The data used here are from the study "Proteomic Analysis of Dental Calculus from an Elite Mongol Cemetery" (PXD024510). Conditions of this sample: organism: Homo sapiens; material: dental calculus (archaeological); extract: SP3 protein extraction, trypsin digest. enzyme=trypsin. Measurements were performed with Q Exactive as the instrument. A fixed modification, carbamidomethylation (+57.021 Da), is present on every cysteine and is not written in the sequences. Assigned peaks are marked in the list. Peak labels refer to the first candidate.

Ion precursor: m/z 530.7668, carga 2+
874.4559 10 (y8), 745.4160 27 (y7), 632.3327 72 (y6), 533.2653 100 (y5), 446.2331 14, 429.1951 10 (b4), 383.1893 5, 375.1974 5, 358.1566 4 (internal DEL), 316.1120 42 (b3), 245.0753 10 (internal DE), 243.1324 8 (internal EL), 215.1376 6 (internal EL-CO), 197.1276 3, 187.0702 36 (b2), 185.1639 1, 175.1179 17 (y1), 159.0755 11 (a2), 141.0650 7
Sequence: ADELVAAESR
Confidence: moderate
Alternative assignments: ADELVASAQ(deam)R - very weak
Different peptides fit this precursor.
Neutral mass: 1059.519 Da